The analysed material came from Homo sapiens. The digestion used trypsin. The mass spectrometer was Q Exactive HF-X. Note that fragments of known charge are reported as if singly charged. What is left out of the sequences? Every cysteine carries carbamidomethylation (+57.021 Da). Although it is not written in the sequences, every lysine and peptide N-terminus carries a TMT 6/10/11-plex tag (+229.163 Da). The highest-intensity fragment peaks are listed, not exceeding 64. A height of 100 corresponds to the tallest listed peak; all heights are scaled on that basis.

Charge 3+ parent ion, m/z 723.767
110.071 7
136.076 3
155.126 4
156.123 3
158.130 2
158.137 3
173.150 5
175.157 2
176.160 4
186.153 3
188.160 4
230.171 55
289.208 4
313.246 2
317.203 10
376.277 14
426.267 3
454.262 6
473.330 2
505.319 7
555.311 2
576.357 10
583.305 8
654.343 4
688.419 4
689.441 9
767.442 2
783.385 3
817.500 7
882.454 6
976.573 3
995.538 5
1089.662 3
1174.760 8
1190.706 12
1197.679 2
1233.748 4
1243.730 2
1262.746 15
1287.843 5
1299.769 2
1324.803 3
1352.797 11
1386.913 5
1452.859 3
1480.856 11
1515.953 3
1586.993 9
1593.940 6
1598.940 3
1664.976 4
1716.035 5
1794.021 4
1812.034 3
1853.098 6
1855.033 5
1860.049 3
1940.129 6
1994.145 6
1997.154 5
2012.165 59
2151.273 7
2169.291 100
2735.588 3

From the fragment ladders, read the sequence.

Converting the precursor at m/z 723.767 (3+) to neutral mass gives 2168.279 Da.

Here is the y series, read from the C-terminus and starting from water plus a proton (19.018):
y1 376.277: +357.259 = K(+229.16)
y2 505.319: +129.042 = E
y3 576.357: +71.038 = A
y4 689.441: +113.084 = L/I
y5 817.500: +128.059 = Q
y6 1174.760: +357.260 = K(+229.16)
y7 1287.843: +113.083 = L/I
y8 1386.913: +99.070 = V
y9 1515.953: +129.040 = E
y10 1586.993: +71.040 = A
y11 1716.035: +129.042 = E
y12 1853.098: +137.063 = H
Interval from the last y ion to the full peptide (MH+): 316.19 = S with the terminal +229.16

b series, N-terminal residue first, counted from a proton (1.007):
b1 317.203: +316.196 = S with the terminal +229.16
b2 454.262: +137.059 = H
b3 583.305: +129.043 = E
b4 654.343: +71.038 = A
b5 783.385: +129.042 = E
b6 882.454: +99.069 = V
b7 995.538: +113.084 = L/I
b8 1352.797: +357.259 = K(+229.16)
b9 1480.856: +128.059 = Q
b10 1593.940: +113.084 = L/I
b11 1664.976: +71.036 = A
b12 1794.021: +129.045 = E
Remainder from the last b ion to MH+ minus water: 357.25 = K(+229.16)

Peptide match SHEAEVLKQLAEK; calc. mass 2168.277 Da. Telling L from I takes more than these masses.

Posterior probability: 99%
Ions assigned: immonium H at 110.071; whole tag at 230.171; a1+ at 289.208; b1+ at 317.203; y1+ at 376.277; a2+ at 426.267; b2+ at 454.262; y2+ at 505.319; a3+ at 555.311; y3+ at 576.357; b3+ at 583.305; b4+ at 654.343; y4+ at 689.441; b5+ at 783.385; y5+ at 817.500; b6+ at 882.454; b7+ at 995.538; y6+ at 1174.760; y7+ at 1287.843; a8+ at 1324.803; b8+ at 1352.797; y8+ at 1386.913; a9+ at 1452.859; b9+ at 1480.856; y9+ at 1515.953; y10+ at 1586.993; b10+ at 1593.940; b11+ at 1664.976; y11+ at 1716.035; b12+ at 1794.021; y12+ at 1853.098; prec+ at 2169.291